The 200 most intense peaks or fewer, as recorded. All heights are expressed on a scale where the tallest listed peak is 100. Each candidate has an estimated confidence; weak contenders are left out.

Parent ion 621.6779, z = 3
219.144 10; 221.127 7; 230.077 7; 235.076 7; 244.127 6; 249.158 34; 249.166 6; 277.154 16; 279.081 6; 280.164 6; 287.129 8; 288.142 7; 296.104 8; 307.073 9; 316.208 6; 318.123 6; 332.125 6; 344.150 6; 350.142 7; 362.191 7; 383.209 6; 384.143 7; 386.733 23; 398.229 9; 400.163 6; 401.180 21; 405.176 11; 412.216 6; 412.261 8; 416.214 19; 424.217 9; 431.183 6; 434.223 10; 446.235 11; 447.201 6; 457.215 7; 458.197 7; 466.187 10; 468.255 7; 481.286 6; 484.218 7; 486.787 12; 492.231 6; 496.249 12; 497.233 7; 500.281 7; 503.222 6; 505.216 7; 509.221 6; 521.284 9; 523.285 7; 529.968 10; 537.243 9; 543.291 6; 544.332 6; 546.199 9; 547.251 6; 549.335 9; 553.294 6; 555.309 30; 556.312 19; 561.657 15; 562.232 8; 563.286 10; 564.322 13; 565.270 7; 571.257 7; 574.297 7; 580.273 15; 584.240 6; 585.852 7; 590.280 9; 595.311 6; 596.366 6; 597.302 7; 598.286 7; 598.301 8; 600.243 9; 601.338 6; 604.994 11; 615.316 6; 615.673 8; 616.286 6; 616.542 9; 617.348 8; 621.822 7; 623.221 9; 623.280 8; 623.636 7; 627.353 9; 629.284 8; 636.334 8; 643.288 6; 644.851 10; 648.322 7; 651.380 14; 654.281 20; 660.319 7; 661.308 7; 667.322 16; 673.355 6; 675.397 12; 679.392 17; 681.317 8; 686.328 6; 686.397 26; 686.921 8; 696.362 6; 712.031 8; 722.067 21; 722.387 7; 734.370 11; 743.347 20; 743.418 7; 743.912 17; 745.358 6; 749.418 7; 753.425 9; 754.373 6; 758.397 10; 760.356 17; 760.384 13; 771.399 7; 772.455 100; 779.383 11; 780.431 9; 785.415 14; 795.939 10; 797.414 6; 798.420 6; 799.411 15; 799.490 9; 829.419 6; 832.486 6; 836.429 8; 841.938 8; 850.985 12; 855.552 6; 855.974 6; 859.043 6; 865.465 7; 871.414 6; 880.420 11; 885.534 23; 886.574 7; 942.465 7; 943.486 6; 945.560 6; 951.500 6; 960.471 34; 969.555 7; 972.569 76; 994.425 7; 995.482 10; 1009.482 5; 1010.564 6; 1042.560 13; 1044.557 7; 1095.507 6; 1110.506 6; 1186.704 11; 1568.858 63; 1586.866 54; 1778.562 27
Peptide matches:
* YLTNANTISIPLKTDAK (99%)
PTMs: none | Chemical formula: C83H139N21O27 | Calculated mass: 1862.0149 Da | Intensity explained: 35% | Organism: Flavobacterium johnsoniae | Order taken from the database: Y1-L2, T7-I8, L12-K13, T14-K17
Assignments:
434.223: y4
675.397: y6
772.455: y7
386.733: y7^2+
885.534: y8
972.569: y9
486.787: y9^2+
1186.704: y11
686.397: y13^2+
743.418: y14^2+
1586.866: y15
277.154: b2
563.286: b5
416.214: y4-18
1568.858: y15-18
785.415: y15-17^2+
760.356: b7-18
960.471: b9-18
249.158: a2
615.673: p-18^3+
401.180: int(TNAN)
555.309: int(PLKTD)
556.312: int(PLKTD) 13C

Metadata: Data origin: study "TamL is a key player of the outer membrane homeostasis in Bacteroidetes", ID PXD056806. Sampled organism(s): Flavobacterium johnsoniae. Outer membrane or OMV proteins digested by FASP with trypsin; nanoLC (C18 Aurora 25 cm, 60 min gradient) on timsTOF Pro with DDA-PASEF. The sample: medium: CYE medium. The proteins were cleaved with trypsin. Acquired on timsTOF Pro.